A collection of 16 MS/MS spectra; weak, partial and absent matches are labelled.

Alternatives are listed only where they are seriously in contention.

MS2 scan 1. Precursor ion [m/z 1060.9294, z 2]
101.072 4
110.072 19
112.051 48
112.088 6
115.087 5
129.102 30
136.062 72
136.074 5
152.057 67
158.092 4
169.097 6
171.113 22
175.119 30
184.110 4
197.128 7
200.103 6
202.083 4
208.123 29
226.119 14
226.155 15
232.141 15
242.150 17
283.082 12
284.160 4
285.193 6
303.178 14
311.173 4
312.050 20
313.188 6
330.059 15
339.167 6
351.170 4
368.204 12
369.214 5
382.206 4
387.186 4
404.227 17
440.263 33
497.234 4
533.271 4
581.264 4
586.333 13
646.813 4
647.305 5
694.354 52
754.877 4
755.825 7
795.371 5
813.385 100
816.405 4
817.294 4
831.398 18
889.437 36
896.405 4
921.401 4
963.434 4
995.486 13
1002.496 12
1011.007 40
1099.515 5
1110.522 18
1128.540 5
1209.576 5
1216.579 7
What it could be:
  LGAANSDS[+79.9663]VDS[+79.9663]LPSNETAGR [55%]
  LGAANSDS[+79.9663]VDSLPS[+79.9663]NETAGR [15%]
  LGAANS[+79.9663]DSVDS[+79.9663]LPSNETAGR [15%]
Peak annotations, taking the likeliest candidate:
ion	m/z
immonium R-NH3	112.088
y1-NH3	158.092
b2	171.113
y1	175.119
internal-GAA	200.103
y2	232.141
b3	242.150
a4	285.193
y3	303.178
b4	313.188
y4	404.227
b6-NH3	497.234
y5	533.271
y6	647.305
y8-H2O	813.385
y8	831.398
y11-H3PO4	1128.540

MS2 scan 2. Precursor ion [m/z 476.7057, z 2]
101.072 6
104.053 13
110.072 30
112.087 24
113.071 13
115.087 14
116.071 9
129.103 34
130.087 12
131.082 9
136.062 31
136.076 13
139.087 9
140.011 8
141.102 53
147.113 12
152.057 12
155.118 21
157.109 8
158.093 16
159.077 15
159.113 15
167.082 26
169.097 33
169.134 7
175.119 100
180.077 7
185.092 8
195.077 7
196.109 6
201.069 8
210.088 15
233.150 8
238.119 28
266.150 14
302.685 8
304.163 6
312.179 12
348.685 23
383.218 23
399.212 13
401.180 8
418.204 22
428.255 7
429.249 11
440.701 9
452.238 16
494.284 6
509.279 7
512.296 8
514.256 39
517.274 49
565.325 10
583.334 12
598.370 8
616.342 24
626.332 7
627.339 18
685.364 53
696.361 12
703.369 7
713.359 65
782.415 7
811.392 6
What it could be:
  ASS[+79.9663]IMAHR [98%]
Elemental formula: C35H62N13O14PS
Error: -3.0 ppm
Peak annotations:
ion	m/z
immonium M	104.053
immonium H	110.072
immonium R-NH3	112.087
a2	131.082
y1-H2O	157.109
y1-NH3	158.093
b2	159.077
y1	175.119
y2	312.179
y6-H3PO4(2+)	348.685
y3	383.218
y4	514.256
y5	627.339
y6-H3PO4	696.361

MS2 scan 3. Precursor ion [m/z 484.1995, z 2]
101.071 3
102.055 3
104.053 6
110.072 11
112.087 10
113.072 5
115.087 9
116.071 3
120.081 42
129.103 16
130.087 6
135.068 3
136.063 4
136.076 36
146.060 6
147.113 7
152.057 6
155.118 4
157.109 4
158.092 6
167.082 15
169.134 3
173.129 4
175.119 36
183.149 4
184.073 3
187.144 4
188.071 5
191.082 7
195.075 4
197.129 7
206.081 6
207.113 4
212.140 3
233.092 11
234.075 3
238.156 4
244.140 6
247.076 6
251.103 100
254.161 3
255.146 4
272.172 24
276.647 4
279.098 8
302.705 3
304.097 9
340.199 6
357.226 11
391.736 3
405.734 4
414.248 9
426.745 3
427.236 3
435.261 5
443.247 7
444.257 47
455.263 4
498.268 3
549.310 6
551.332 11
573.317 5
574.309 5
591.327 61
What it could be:
  DYFSLS[+79.9663]R [85%]
  DYFS[+79.9663]LSR [15%]
Elemental formula: C40H59N10O16P
Error: -0.4 ppm
Peak annotations, taking the likeliest candidate:
ion	m/z
immonium R-NH3	112.087
immonium F	120.081
immonium Y	136.076
y1-H2O	157.109
y1-NH3	158.092
y1	175.119
y2-H3PO4	244.140
a2	251.103
b2	279.098
y3-H3PO4	357.226
y4-H3PO4	444.257
y5-H3PO4	591.327

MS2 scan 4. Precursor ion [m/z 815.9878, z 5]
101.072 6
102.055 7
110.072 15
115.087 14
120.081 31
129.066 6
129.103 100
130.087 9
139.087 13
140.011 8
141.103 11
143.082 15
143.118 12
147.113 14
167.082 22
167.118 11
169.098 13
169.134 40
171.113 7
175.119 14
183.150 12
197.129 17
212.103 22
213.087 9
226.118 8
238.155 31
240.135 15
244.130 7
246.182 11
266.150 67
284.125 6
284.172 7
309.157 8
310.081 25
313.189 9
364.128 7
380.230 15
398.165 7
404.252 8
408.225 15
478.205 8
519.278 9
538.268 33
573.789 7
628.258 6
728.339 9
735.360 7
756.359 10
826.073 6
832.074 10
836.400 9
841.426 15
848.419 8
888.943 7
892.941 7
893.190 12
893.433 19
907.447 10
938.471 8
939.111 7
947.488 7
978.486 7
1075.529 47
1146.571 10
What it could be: no peptide assigned

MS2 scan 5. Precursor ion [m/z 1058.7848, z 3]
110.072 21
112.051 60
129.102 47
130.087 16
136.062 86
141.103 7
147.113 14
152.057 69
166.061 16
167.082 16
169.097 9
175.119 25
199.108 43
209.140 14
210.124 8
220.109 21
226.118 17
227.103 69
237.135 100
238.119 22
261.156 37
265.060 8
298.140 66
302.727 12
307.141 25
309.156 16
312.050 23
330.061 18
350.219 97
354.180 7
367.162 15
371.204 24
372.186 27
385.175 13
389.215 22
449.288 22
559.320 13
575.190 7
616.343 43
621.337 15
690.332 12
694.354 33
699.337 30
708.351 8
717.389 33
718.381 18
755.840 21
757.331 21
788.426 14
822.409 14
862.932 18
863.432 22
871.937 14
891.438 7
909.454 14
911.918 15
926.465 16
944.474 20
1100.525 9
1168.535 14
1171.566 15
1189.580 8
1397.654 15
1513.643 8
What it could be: not identified

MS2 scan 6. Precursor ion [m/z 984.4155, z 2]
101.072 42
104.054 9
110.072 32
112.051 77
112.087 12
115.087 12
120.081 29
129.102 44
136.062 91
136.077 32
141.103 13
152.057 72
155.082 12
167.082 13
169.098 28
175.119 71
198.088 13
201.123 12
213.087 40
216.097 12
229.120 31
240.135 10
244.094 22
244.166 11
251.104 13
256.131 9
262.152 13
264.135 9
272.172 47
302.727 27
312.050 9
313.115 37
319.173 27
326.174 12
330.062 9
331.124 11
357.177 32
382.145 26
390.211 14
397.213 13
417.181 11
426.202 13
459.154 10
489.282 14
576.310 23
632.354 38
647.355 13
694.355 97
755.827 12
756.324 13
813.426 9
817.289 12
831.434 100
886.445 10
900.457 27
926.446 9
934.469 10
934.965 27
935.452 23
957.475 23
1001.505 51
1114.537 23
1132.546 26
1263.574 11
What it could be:
  IDQSYMMTS[+79.9663]PSASVAGSR [98%]
Elemental formula: C77H127N22O32PS2
Error: -0.1 ppm
Peak annotations:
ion	m/z
immonium Q	101.072
immonium M	104.054
immonium R-NH3	112.087
immonium Y	136.077
y1	175.119
internal-AGS-H2O	198.088
a2	201.123
internal-AGS	216.097
b2	229.120
internal-PSA	256.131
y2	262.152
internal-DQS-H2O	313.115
y3	319.173
internal-DQS	331.124
b3	357.177
internal-SYM	382.145
y4	390.211
b4-H2O	426.202
y5	489.282
y6	576.310
y7	647.355
y9-H2O	813.426
y9	831.434
y10-H3PO4	900.457
y11-H3PO4	1001.505
y12-H3PO4	1132.546
y13-H3PO4	1263.574

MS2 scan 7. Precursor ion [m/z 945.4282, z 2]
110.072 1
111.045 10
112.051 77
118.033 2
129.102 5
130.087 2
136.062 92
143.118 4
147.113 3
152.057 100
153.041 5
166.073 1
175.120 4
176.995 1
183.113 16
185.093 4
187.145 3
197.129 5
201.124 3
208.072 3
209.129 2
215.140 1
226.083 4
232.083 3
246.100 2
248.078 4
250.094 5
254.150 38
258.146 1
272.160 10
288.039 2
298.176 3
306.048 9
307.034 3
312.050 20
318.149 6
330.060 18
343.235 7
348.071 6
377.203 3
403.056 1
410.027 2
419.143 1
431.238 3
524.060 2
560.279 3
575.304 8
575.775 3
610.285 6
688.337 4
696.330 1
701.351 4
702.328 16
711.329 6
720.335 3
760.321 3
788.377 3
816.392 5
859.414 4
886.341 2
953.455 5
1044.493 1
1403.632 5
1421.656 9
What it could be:
  VTAVPSSS[+79.9663]QHQQEQQR [75%]
  VTAVPS[+79.9663]SSQHQQEQQR [15%]
  VTAVPSS[+79.9663]SQHQQEQQR [5%]
Peak annotations, taking the likeliest candidate:
ion	m/z
immonium H	110.072
y1	175.120
b2-H2O	183.113
b2	201.124
b3-H2O	254.150
b3	272.160
y3	431.238
y4	560.279
y9-H3PO4(2+)	575.775
y5	688.337
y12-H3PO4(2+)	711.329
y12(2+)	760.321
y6	816.392
y7	953.455
y12-H3PO4	1421.656

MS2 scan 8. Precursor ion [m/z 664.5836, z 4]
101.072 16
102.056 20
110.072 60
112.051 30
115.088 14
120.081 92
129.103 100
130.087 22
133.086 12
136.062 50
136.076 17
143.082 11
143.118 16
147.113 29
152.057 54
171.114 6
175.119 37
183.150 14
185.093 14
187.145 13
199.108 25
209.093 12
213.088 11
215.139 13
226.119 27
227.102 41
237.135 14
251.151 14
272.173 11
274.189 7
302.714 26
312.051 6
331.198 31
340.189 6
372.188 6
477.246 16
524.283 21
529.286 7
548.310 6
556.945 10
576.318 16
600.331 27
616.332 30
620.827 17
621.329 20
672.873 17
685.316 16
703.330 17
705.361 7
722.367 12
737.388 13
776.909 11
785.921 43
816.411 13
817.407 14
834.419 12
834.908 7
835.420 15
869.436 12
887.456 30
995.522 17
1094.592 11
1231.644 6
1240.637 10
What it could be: none found

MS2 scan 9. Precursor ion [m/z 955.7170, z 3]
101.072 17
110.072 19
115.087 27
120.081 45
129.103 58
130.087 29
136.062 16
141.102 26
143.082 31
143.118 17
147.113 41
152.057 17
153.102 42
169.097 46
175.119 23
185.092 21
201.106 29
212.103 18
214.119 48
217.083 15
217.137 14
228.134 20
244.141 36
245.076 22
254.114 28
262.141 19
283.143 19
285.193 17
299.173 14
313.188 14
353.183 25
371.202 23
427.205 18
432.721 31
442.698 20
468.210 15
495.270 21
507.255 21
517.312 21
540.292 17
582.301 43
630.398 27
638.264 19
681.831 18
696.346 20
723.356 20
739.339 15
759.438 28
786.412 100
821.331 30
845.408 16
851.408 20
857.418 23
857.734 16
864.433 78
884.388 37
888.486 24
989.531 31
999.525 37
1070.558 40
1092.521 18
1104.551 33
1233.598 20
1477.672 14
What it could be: unassigned

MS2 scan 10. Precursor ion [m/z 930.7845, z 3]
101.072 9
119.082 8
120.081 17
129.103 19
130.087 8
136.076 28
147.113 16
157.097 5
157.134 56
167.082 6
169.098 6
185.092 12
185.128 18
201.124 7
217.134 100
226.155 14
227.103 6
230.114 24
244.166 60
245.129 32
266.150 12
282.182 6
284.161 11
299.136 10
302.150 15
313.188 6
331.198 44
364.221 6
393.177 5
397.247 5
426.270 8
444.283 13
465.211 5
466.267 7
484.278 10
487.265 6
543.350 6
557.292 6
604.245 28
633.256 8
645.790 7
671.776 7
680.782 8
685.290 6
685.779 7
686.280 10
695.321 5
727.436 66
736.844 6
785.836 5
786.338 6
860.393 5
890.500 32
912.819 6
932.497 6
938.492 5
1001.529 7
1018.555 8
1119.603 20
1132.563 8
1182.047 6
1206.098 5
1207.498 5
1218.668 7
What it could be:
  ALPFGSEDARS[+79.9663]PTYVTQYPSVLSPK [80%]
  ALPFGSEDARSPT[+79.9663]YVTQYPSVLSPK [10%]
  ALPFGS[+79.9663]EDARSPTYVTQYPSVLSPK [5%]
Peak annotations, taking the likeliest candidate:
ion	m/z
immonium Q	101.072
immonium F	120.081
y1-H2O	129.103
y1-NH3	130.087
immonium Y	136.076
y1	147.113
y3-H2O(2+)	157.097
a2	157.134
internal-PS-H2O	167.082
internal-PS	185.092
b2	185.128
internal-VT	201.124
internal-PF-CO	217.134
y2-H2O	226.155
internal-TQ	230.114
y2	244.166
internal-PF	245.129
internal-PSV-H2O	266.150
b3	282.182
internal-PSV	284.161
internal-PFG	302.150
y3-H2O	313.188
y3	331.198
y7(2+)	364.221
internal-TQY	393.177
internal-PSVL	397.247
y4-H2O	426.270
y4	444.283
internal-PSVLS	484.278
y5	543.350
internal-PFGSED	633.256
y7	727.436
y8	890.500
y9-NH3	1001.529
y9	1018.555
y10	1119.603
y21-H3PO4(2+)	1132.563
y22-H3PO4(2+)	1206.098
y11	1218.668

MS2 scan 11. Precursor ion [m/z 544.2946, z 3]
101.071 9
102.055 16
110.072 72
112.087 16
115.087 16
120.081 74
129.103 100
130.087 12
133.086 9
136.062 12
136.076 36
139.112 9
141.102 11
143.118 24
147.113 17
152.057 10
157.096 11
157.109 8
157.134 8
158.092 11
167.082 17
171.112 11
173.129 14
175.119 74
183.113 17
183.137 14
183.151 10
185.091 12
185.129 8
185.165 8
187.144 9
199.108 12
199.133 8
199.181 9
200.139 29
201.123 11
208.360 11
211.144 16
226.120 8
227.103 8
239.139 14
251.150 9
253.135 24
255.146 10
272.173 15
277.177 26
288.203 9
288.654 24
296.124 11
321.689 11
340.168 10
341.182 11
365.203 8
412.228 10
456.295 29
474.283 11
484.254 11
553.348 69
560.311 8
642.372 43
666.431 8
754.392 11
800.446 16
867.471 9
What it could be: no peptide assigned

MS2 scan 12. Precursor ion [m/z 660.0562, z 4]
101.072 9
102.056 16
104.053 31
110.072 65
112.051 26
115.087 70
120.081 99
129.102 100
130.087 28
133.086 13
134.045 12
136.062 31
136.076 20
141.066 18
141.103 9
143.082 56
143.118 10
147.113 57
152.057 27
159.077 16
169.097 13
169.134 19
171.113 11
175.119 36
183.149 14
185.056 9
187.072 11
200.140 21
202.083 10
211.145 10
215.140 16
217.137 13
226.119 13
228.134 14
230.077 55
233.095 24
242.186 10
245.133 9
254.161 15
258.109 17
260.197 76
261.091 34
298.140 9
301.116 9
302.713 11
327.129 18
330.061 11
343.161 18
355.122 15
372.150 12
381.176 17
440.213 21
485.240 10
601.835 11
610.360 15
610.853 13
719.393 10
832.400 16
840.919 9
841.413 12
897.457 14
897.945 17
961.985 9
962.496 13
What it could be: not identified

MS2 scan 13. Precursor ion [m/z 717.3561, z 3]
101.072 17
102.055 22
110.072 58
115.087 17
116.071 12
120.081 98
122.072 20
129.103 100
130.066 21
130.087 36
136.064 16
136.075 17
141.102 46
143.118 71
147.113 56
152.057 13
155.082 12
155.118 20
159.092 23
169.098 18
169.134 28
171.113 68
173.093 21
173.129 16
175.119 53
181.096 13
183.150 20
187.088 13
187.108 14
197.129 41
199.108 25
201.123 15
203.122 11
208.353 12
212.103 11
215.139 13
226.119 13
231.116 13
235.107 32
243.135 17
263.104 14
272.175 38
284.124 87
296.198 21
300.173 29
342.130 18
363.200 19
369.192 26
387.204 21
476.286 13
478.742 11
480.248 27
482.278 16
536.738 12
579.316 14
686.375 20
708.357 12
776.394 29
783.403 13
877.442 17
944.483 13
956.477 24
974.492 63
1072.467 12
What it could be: no confident match

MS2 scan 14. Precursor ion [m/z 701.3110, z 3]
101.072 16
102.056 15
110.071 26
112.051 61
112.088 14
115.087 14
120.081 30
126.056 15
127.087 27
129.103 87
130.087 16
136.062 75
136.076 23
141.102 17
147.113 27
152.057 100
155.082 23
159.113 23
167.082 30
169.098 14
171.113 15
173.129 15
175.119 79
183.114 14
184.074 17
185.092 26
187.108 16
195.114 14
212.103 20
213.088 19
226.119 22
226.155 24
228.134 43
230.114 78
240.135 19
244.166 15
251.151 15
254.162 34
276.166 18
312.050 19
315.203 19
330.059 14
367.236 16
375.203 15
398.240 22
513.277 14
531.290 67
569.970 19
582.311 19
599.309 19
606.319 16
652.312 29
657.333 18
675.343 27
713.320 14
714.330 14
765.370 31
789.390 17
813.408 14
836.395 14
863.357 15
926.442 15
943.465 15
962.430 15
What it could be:
  RPIS[+79.9663]MES[+79.9663]VVGPNGSPASTR [99%]
Elemental formula: C80H138N26O34P2S
Error: +2.2 ppm
Peak annotations:
ion	m/z
immonium E	102.056
immonium R-NH3	112.088
y1	175.119
b2	254.162
y2	276.166
y5-H2O	513.277
y5	531.290
y7-H2O	657.333
y7	675.343
y8	789.390
b7-H3PO4	863.357
y10-NH3	926.442
y10	943.465
b8-H3PO4	962.430

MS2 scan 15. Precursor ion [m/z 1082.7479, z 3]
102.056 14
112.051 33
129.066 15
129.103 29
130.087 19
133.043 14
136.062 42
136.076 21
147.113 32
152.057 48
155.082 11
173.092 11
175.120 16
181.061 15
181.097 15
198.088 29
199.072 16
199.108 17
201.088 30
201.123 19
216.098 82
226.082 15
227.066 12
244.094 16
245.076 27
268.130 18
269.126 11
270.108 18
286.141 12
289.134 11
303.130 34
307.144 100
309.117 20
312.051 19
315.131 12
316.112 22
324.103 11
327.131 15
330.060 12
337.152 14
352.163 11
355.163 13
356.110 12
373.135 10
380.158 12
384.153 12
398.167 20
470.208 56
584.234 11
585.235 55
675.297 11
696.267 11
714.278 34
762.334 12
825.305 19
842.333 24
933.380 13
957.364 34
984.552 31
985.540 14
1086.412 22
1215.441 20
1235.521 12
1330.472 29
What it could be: none found

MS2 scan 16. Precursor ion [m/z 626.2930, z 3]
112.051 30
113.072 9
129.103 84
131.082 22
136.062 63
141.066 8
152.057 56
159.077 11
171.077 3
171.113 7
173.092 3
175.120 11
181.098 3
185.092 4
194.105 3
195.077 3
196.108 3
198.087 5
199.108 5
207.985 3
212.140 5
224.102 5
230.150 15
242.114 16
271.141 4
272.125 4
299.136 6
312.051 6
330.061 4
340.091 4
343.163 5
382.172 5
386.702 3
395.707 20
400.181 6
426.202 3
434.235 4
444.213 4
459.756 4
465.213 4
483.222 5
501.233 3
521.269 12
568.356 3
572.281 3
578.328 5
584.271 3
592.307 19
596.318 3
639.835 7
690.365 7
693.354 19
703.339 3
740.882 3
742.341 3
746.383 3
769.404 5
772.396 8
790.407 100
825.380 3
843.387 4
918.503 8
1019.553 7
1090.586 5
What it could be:
  S[+79.9663]ATGTTSTATKPTASSATR [55%]
  SAT[+79.9663]GTTSTATKPTASSATR [45%]
Peak annotations, taking the likeliest candidate:
ion	m/z
internal-TG-CO	131.082
b2-H3PO4	141.066
internal-TG	159.077
internal-PT-CO	171.113
internal-AT	173.092
y1	175.120
internal-PT-H2O	181.098
internal-PT	199.108
internal-TK-H2O	212.140
internal-TK	230.150
b3-H3PO4	242.114
b4-H3PO4	299.136
b3	340.091
y8-H2O(2+)	386.702
y8(2+)	395.707
b5-H3PO4	400.181
y4	434.235
internal-PTASS	444.213
y9(2+)	459.756
b6-H3PO4	501.233
y5	521.269
y6	592.307
y12(2+)	596.318
y13(2+)	639.835
y14(2+)	690.365
y7	693.354
y15(2+)	740.882
y16(2+)	769.404
y8-H2O	772.396
y8	790.407
y9	918.503
y10	1019.553
y11	1090.586

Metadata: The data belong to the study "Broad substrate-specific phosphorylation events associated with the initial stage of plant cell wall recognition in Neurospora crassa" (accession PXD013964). Sampled organism(s): Neurospora crassa. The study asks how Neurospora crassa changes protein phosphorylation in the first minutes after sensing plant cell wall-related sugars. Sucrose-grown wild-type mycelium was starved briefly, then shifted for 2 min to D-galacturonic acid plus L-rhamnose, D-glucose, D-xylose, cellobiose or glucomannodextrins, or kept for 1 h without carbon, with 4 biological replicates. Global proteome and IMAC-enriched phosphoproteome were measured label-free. The mass spectrometer was Q Exactive.